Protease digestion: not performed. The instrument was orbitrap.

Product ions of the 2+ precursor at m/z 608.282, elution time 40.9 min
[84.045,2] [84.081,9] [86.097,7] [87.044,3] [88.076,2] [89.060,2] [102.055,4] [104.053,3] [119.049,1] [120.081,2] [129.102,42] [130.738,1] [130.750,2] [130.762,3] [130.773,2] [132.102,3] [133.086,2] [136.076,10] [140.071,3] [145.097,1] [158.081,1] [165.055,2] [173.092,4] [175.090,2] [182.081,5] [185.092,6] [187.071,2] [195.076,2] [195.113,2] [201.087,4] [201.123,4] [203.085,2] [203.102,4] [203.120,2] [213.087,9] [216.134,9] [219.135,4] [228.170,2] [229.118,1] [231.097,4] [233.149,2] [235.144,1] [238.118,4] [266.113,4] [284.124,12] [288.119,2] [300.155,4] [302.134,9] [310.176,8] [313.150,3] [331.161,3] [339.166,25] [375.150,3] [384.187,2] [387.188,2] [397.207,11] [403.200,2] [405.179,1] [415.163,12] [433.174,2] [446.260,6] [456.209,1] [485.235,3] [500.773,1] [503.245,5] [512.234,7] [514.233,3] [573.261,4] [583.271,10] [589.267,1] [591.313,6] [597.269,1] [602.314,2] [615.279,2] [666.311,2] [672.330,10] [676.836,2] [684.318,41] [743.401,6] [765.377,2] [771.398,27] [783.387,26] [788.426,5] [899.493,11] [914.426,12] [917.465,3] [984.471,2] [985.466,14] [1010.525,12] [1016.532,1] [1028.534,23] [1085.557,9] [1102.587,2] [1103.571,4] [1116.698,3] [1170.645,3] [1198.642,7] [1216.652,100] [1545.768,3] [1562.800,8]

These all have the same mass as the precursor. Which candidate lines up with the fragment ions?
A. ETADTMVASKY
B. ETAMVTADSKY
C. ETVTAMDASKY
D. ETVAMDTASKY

Pick B, ETAMVTADSKY. The number of matched b and y ions is 7 for A, 12 for B, 6 for C and 6 for D.

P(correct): 0.99
Ions assigned:
y6	684.318
y7	783.387
y9	985.466
b3-H2O	284.124
b4-H2O	415.163
y8	914.426
y3	397.207
imm(Y)	136.076
y5	583.271
b3	302.134
imm(K-NH3)	84.081
b2-H2O	213.087
y2	310.176
y4	512.234
y1	182.081
a2	203.102
b2	231.097
a1	102.055
int(TADS)	375.150
b5-H2O	514.233
int(DSK-H2O)	313.150
imm(M)	104.053
int(DSK)	331.161
y6-H2O	666.311
imm(E-H2O)	84.045
b6-H2O	615.279
b4	433.174
int(TAD)	288.119
y7-H2O	765.377
int(TAMV)	403.200
int(VTAD)	387.188
a4	405.179